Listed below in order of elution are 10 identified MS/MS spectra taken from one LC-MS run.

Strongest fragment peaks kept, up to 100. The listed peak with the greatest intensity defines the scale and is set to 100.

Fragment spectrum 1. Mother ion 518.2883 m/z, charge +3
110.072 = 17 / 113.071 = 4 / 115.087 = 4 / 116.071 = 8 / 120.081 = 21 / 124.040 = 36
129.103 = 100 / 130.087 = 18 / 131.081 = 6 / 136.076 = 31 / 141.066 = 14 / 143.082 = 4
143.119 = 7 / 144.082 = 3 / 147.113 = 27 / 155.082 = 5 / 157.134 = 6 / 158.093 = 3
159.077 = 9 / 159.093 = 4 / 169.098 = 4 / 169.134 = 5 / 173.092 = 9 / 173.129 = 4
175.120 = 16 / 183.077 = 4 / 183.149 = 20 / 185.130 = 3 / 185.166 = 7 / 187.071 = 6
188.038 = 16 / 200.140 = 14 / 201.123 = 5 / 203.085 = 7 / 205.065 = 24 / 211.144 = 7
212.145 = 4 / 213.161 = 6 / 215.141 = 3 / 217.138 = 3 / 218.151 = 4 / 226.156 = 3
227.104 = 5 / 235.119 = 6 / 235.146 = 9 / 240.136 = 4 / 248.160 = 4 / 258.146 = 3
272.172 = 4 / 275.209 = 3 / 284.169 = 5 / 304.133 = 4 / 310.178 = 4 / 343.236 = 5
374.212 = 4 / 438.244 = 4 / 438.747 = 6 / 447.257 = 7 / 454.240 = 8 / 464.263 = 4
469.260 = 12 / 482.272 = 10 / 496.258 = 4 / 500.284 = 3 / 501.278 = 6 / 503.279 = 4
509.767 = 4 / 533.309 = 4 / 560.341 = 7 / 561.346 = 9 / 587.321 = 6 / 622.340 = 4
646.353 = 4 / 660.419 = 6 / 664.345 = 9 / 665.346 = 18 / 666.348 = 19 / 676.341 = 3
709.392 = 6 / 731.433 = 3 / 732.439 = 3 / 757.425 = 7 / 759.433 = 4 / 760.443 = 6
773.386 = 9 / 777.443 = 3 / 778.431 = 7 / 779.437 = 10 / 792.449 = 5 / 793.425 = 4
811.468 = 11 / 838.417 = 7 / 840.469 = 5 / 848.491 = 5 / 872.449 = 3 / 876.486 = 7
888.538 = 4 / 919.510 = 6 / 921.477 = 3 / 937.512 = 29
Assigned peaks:
- Imm-H, 110.072
- y(2)-NH3++, 116.071
- y(1)-H2O, 129.103
- y(1)-NH3, 130.087
- b(2)-CH4SO, 141.066
- y(1), 147.113
- b(2), 205.065
- b(3)-CH4SO, 240.136
- y(2), 248.160
- b(3), 304.133
- y(4)-H2O, 464.263
- y(9)++, 469.260
- y(4), 482.272
- y(10)++, 533.309
- y(9)-H2O, 919.510
- y(9), 937.512
Putative IDs: {"GM[+15.9949]VLAKPGSITPHTK": "99%"}

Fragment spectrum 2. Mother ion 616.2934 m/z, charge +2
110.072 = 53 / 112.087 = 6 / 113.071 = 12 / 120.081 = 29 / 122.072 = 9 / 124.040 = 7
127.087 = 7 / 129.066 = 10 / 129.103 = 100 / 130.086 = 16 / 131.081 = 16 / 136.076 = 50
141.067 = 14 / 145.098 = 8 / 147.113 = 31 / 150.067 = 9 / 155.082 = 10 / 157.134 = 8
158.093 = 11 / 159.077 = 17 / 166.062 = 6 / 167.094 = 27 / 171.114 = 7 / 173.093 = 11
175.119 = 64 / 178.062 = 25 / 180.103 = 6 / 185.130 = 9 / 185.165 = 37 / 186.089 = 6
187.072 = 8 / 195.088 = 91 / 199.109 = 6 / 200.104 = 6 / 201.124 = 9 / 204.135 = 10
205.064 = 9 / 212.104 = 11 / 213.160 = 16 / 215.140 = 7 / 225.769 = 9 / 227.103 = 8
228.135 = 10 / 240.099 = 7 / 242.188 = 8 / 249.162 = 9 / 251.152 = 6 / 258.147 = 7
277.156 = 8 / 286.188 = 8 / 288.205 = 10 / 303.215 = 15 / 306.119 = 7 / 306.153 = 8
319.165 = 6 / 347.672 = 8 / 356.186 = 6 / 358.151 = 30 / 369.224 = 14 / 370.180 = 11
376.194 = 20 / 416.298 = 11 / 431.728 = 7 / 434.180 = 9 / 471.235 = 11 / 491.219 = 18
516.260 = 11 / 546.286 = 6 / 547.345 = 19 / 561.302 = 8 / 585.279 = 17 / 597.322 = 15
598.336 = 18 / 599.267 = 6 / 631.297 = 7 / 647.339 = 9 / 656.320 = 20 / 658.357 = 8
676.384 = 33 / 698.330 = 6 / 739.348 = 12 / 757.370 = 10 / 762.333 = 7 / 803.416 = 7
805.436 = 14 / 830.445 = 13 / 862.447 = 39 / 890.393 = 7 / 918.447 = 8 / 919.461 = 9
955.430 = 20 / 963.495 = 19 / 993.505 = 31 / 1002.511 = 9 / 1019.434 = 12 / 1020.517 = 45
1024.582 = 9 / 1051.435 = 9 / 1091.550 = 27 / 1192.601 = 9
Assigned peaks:
- Imm-R-NH3, 112.087
- y(1)-NH3, 158.093
- y(1), 175.119
- a(2), 185.165
- b(2), 213.160
- y(3), 369.224
- y(4), 516.260
- y(5), 631.297
- b(6)-H2O, 698.330
- y(6), 762.333
- y(7), 890.393
- y(8)-CH4SO, 955.430
- y(8), 1019.434
Putative IDs: {"IVEQMDM[+15.9949]PPR": "85%", "another sequence or form": "15%"}

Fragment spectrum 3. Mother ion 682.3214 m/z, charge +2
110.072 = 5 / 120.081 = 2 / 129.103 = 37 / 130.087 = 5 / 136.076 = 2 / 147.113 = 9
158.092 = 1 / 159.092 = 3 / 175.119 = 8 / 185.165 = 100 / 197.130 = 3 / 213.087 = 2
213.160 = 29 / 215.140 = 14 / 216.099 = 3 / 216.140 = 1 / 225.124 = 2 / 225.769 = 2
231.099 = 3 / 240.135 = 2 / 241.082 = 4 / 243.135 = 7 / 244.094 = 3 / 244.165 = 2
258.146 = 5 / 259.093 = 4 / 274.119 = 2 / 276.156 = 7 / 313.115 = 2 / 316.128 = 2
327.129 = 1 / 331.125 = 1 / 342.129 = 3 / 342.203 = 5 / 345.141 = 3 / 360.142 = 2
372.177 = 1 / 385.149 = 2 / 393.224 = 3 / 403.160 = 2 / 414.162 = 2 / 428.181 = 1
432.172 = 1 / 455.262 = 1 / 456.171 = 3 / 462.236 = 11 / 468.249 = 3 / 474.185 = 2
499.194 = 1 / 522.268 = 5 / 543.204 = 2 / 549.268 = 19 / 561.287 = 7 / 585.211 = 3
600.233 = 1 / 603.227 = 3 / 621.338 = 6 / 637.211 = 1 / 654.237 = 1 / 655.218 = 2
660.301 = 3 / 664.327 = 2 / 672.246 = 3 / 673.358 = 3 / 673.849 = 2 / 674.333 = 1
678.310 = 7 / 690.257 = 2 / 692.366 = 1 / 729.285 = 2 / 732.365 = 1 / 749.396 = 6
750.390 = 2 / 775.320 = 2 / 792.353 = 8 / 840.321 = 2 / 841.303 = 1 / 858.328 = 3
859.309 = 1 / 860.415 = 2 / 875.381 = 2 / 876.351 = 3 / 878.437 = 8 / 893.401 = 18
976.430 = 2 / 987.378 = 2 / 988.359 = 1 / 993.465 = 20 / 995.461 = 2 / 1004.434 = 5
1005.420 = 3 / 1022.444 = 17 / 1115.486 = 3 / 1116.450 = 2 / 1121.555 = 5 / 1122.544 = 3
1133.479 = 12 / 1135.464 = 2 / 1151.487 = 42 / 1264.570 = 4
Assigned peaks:
- y(1)-H2O, 129.103
- y(1)-NH3, 130.087
- y(1), 147.113
- Imm-W, 159.092
- a(2), 185.165
- internal ET-H2O, 213.087
- b(2), 213.160
- internal IE-CO, 215.140
- internal TN, 216.099
- internal IE-CO M+1, 216.140
- internal IE-H2O, 225.124
- internal ET, 231.099
- internal EE-H2O, 241.082
- internal IE, 243.135
- internal NE, 244.094
- y(2)-H2O, 258.146
- internal EE, 259.093
- internal SW, 274.119
- y(2), 276.156
- internal NES-H2O, 313.115
- internal WE, 316.128
- internal ETN-H2O, 327.129
- internal NES, 331.125
- internal EET-H2O, 342.129
- b(3), 342.203
- internal ETN, 345.141
- internal EET, 360.142
- internal IEE, 372.177
- internal ESW-H2O, 385.149
- internal ESW, 403.160
- internal TNES, 432.172
- y(3), 462.236
- internal EETN, 474.185
- y(4), 549.268
- y(5)-H2O, 660.301
- y(5), 678.310
- y(6)-NH3, 775.320
- y(6), 792.353
- y(7), 893.401
- y(8)-H2O, 1004.434
- y(8)-NH3, 1005.420
- y(8), 1022.444
- y(9)-H2O, 1133.479
- y(9), 1151.487
- y(10), 1264.570
Putative IDs: {"VIEETNESWEK": "99%"}

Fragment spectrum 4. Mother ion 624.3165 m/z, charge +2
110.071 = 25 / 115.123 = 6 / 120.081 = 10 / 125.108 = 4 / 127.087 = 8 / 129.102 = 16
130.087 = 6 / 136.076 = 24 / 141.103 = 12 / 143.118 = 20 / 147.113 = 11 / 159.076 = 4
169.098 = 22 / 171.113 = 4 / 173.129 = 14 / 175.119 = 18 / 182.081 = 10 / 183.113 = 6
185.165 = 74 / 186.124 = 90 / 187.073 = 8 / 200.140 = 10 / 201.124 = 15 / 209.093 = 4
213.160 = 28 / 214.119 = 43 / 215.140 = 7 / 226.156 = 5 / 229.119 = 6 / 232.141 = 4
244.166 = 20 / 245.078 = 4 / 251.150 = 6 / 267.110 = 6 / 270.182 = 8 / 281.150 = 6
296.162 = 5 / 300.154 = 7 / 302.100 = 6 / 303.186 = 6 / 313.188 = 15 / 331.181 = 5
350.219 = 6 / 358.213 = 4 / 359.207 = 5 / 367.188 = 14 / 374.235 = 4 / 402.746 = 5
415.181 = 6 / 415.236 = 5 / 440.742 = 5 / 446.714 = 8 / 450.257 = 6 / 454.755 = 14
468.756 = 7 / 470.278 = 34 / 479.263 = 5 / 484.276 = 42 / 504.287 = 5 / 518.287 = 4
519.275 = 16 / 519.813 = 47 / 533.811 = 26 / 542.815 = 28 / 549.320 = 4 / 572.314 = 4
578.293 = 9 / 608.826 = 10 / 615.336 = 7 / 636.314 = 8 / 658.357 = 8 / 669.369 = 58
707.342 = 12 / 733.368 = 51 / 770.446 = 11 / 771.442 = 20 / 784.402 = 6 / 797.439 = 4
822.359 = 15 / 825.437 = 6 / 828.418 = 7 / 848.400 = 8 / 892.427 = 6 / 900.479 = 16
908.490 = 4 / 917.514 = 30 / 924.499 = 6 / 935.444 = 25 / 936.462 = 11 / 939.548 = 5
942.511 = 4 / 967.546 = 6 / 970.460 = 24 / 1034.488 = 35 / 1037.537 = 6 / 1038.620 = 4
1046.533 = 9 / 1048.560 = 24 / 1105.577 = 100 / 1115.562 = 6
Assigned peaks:
- y(1)-H2O, 129.102
- y(1)-NH3, 130.087
- Imm-Y, 136.076
- y(1), 147.113
- a(2), 186.124
- b(2), 214.119
- y(2)-H2O, 226.156
- y(2), 244.166
- b(3)-NH3, 296.162
- b(3), 313.188
- y(3), 358.213
- y(4), 415.236
- y(5), 578.293
- y(6), 707.342
- y(7), 822.359
- y(8), 935.444
- y(10)-H2O, 1115.562
Putative IDs: {"NVVLDEYGNPK": "99%"}
Apparently also in the isolation window: VLGEDPGSM[+15.9949]LGR, charge 2, m/z 623.81; its peaks: y(1) 175.119, b(2) 213.160, y(2) 232.141, b(3) 270.182, y(6) 636.314, y(7) 733.368, y(8) 848.400

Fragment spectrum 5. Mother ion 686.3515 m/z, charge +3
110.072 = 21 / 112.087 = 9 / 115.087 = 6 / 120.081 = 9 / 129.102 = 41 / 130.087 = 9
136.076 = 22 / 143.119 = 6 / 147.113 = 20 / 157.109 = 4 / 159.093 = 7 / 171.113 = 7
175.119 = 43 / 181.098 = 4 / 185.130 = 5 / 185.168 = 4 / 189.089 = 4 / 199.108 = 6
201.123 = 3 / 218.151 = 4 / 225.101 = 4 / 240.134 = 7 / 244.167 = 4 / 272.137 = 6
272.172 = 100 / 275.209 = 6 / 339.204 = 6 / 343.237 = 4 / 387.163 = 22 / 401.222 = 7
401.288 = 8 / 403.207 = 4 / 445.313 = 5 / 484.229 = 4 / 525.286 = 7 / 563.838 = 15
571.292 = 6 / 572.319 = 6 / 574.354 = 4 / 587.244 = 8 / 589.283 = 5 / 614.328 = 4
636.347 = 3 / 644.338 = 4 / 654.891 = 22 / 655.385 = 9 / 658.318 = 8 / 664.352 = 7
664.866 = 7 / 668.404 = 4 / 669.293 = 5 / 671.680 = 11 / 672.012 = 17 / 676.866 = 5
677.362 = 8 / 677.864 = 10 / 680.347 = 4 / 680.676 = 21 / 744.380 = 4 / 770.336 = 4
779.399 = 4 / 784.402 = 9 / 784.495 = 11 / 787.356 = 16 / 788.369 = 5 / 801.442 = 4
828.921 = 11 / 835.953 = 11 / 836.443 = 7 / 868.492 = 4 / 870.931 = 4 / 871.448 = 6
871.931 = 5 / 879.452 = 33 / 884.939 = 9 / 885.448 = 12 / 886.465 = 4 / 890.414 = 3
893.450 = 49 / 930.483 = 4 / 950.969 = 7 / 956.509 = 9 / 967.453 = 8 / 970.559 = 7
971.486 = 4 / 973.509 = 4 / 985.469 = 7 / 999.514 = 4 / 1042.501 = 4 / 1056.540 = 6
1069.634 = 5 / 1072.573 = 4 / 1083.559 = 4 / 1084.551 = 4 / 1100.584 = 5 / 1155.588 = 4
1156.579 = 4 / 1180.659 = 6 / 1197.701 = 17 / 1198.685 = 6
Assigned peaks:
- Imm-R-NH3, 112.087
- Imm-F, 120.081
- internal VA-CO, 143.119
- y(1)-H2O, 157.109
- internal VA, 171.113
- y(1), 175.119
- internal TP-H2O, 181.098
- internal IA, 185.130
- internal TP, 199.108
- internal TV, 201.123
- b(2), 272.137
- y(2), 272.172
- b(3), 387.163
- y(3), 401.222
- b(9)-H2O++, 484.229
- b(5), 571.292
- b(6)-NH3, 669.293
- y(12)-H2O++, 677.362
- y(12)-NH3++, 677.864
- precursor-H2O+++, 680.347
- precursor-NH3+++, 680.676
- b(7)-NH3, 770.336
- y(14)++, 779.399
- y(6)-NH3, 784.402
- b(7), 787.356
- y(6), 801.442
- b(15)++, 828.921
- y(15)++, 835.953
- b(16)-NH3++, 884.939
- y(7)-NH3, 885.448
- b(16)++, 893.450
- y(17)++, 950.969
- y(8)-NH3, 956.509
- b(9)-H2O, 967.453
- y(8), 973.509
- b(9), 985.469
- y(9), 1072.573
Putative IDs: {"RDDIADTPTVATPFREPR": "99%"}

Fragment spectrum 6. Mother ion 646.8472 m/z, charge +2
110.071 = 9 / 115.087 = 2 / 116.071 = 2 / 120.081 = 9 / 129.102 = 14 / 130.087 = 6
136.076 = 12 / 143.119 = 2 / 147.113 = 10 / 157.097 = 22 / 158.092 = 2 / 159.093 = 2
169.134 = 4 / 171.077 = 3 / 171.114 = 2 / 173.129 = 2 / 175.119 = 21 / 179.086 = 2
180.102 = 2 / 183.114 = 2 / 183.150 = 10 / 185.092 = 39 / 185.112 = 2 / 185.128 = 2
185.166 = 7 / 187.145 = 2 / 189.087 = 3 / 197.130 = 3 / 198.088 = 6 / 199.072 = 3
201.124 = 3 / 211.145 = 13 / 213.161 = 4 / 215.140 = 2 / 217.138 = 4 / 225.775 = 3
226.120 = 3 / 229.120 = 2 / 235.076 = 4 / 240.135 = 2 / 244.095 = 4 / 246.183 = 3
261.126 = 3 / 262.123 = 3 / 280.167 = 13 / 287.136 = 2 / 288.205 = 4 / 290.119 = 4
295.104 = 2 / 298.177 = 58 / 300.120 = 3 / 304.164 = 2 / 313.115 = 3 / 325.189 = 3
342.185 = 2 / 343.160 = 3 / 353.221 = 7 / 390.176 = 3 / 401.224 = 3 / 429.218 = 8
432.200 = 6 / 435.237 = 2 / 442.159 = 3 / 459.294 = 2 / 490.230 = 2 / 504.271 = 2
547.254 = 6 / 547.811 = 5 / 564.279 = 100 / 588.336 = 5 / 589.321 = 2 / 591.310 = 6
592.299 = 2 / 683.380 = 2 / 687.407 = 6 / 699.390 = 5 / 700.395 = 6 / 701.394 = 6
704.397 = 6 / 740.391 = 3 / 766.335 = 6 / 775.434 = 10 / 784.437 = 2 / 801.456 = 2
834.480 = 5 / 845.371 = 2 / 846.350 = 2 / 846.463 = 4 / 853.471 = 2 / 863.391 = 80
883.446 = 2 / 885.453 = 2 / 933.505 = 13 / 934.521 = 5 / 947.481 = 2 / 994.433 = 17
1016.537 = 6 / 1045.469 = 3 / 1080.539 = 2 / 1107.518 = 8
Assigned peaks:
- y(1)-NH3, 158.092
- y(1), 175.119
- a(2), 185.166
- b(2), 213.161
- y(2), 288.205
- b(3)-H2O, 342.185
- b(4)-H2O, 429.218
- y(5), 591.310
- y(6), 704.397
- y(7), 775.434
- y(8), 846.463
- y(9), 933.505
- y(10)-CH4SO, 1016.537
- y(10), 1080.539
Putative IDs: {"VLM[+15.9949]SAALSSELR": "90%"}
Apparently also in the isolation window: SPLMPSDPYER, charge 2, m/z 646.30; its peaks: b(2) 185.092, b(3) 298.177, y(2) 304.164, y(4) 564.279, y(6) 766.335, y(7) 863.391, y(8) 994.433, y(9) 1107.518

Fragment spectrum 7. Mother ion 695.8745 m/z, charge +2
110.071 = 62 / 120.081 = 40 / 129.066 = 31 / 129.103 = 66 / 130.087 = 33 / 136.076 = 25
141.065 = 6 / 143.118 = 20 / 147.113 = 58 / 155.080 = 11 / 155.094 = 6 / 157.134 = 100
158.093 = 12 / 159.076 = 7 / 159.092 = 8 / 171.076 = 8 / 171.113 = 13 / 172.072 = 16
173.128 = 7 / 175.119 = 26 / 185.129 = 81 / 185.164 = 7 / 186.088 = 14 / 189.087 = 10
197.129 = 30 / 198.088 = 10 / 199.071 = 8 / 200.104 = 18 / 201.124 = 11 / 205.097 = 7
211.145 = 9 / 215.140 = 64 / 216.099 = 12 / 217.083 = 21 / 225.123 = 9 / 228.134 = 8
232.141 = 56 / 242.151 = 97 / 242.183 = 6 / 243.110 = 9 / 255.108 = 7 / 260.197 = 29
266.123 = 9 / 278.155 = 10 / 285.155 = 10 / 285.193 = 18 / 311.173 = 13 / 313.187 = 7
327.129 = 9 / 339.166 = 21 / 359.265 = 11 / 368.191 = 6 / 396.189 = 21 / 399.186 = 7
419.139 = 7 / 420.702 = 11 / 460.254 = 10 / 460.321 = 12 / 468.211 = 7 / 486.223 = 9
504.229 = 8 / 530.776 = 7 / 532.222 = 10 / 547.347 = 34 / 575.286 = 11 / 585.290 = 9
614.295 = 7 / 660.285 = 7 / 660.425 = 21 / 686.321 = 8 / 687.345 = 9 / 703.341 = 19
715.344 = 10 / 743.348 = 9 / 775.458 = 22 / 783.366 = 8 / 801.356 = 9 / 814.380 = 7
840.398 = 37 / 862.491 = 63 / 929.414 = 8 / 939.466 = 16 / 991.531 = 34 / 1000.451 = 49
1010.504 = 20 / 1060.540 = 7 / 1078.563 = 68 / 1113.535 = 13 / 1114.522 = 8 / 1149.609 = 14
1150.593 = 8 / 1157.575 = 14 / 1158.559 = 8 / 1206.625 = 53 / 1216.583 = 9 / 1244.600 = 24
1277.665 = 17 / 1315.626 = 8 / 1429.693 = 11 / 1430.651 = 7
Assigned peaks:
- y(1)-H2O, 129.103
- y(1)-NH3, 130.087
- y(1), 147.113
- a(2), 157.134
- b(2), 185.129
- internal GAS-H2O, 198.088
- internal AGA, 200.104
- internal GAS, 216.099
- b(3), 242.151
- y(2), 260.197
- a(4), 285.193
- b(4), 313.187
- y(3), 359.265
- internal SESD, 419.139
- y(10)-H2O++, 530.776
- y(5), 547.347
- y(6), 660.425
- y(7), 775.458
- y(8), 862.491
- y(9), 991.531
- y(10), 1078.563
- b(12)-H2O, 1113.535
- y(11), 1149.609
- y(12), 1206.625
- y(13), 1277.665
Putative IDs: {"LAGASESDISTVLK": "99%"}
Apparently also in the isolation window: EINGAGINASFAVHQDIDGR, charge 3, m/z 695.34; its peaks: y(1) 175.119, y(2) 232.141, y(4) 460.254, y(6) 703.341, y(7) 840.398, y(8) 939.466, y(9) 1010.504, y(10) 1157.575, y(11) 1244.600, y(13) 1429.693

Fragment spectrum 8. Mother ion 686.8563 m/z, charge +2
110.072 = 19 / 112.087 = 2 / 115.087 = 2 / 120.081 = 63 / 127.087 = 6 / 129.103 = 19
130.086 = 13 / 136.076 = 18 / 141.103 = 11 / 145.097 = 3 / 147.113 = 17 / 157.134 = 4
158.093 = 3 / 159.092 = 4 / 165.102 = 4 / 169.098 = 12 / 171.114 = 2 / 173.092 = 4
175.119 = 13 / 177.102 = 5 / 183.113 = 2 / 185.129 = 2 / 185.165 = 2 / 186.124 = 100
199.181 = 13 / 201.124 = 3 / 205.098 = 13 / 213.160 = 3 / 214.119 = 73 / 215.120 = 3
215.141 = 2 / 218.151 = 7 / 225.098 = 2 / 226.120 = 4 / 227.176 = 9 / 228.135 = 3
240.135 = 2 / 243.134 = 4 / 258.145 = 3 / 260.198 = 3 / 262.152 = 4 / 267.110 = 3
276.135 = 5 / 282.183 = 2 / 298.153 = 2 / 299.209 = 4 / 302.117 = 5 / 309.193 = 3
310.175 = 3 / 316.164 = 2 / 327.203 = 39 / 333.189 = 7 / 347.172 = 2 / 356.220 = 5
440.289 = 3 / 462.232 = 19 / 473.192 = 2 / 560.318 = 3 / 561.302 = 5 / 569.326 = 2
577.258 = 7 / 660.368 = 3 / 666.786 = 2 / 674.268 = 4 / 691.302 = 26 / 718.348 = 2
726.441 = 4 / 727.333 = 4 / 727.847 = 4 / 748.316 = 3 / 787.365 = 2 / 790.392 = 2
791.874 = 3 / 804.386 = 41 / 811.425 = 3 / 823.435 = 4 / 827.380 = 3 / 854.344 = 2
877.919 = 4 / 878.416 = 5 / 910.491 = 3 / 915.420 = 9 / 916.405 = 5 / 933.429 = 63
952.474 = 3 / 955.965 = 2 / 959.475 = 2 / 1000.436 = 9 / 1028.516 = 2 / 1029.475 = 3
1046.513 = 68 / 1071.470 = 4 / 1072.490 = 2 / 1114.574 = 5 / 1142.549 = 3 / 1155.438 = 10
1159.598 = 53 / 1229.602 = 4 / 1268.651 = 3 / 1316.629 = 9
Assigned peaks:
- Imm-R-NH3, 112.087
- y(1)-NH3, 158.093
- y(1), 175.119
- internal VL-CO, 185.165
- a(2), 186.124
- internal LL-CO, 199.181
- internal VL, 213.160
- b(2), 214.119
- internal LE-CO, 215.141
- internal LL, 227.176
- internal IN, 228.135
- internal LE, 243.134
- y(2), 262.152
- a(3), 299.209
- b(3)-H2O, 309.193
- b(3)-NH3, 310.175
- y(3)-NH3, 316.164
- b(3), 327.203
- y(3), 333.189
- internal LLE, 356.220
- b(4), 440.289
- y(4), 462.232
- b(5), 569.326
- y(5), 577.258
- y(6), 691.302
- y(7)-NH3, 787.365
- y(7), 804.386
- y(8)-H2O, 915.420
- y(8)-NH3, 916.405
- y(8), 933.429
- y(9), 1046.513
- y(10), 1159.598
Putative IDs: {"NVLLEINDEASR": "99%"}

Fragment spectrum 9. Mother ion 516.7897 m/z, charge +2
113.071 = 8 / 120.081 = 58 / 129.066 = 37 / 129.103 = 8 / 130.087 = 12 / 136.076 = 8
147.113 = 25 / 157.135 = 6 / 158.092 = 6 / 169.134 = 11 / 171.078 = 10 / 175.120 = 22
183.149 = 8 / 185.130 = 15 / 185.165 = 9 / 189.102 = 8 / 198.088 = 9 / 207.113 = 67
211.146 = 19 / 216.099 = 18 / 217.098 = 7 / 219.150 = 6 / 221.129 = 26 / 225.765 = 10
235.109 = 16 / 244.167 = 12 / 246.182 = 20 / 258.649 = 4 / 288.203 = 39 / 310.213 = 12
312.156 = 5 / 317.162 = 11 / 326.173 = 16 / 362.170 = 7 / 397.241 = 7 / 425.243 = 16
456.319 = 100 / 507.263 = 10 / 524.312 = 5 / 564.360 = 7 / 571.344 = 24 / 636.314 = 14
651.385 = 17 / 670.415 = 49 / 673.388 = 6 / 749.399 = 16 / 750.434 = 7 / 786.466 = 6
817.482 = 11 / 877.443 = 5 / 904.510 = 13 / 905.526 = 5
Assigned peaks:
- Imm-F, 120.081
- b(2), 129.066
- y(1)-H2O, 129.103
- y(1)-NH3, 130.087
- y(1), 147.113
- internal PL-CO, 183.149
- b(3)-H2O, 198.088
- internal SF-CO, 207.113
- internal PL, 211.146
- b(3), 216.099
- internal SF-H2O, 217.098
- internal SF, 235.109
- y(2), 246.182
- internal PLV, 310.213
- internal VDP, 312.156
- internal DPL, 326.173
- internal FVD, 362.170
- internal VDPL, 425.243
- y(4), 456.319
- y(5), 571.344
- y(6), 670.415
- y(7), 817.482
- y(8), 904.510
Putative IDs: {"GASFVDPLVK": "99%"}

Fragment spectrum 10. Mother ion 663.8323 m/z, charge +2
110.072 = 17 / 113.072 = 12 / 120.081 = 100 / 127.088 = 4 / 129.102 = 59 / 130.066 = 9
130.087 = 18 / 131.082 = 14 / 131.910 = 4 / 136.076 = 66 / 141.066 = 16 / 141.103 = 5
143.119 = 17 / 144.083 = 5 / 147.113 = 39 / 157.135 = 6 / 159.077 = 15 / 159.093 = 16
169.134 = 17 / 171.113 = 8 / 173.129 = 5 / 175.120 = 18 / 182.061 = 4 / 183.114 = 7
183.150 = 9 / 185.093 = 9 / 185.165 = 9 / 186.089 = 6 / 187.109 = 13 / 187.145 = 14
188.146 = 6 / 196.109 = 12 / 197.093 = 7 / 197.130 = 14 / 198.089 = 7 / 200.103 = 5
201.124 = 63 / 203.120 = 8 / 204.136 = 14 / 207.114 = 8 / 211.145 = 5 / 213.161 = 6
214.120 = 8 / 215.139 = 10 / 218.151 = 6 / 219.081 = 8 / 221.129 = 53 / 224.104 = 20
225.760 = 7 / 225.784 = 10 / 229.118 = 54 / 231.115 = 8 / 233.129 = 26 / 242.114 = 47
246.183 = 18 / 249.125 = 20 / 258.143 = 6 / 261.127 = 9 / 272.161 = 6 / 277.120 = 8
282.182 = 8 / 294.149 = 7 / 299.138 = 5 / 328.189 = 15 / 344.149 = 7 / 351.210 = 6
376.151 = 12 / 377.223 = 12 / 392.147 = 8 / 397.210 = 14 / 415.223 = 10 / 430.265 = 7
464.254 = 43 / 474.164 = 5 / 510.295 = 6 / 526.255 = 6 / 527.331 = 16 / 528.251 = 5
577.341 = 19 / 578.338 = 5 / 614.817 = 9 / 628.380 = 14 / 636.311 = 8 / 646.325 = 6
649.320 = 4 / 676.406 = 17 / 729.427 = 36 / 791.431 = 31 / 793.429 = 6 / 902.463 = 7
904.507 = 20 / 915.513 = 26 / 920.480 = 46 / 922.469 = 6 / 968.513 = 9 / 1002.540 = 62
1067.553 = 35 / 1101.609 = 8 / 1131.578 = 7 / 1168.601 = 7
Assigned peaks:
- Imm-F, 120.081
- y(1)-H2O, 129.102
- y(1)-NH3, 130.087
- a(2), 131.082
- b(2)-H2O, 141.066
- y(1), 147.113
- b(2), 159.077
- b(3)-H2O, 242.114
- y(2), 246.183
- internal DVI, 328.189
- internal EDV, 344.149
- y(3), 377.223
- internal FED, 392.147
- internal DVIS, 415.223
- y(4), 464.254
- y(5), 577.341
- y(6), 676.406
- y(7), 791.431
- y(8)-H2O, 902.463
- y(8), 920.480
- y(9), 1067.553
- y(10), 1168.601
Putative IDs: {"GTTFEDVISMVK": "99%"}

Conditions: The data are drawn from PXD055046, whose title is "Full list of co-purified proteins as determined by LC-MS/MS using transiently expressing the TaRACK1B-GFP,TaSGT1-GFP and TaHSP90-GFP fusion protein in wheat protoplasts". Source organism: Triticum aestivum. Sample details: material: protoplasts; genotype: transient expression of TaSGT1-GFP; treatment: bait TaSGT1-GFP; time: 16 h after transfection; extract: immunoprecipitation eluate. Protein digestion was performed with trypsin. How were the ions fragmented? By HCD.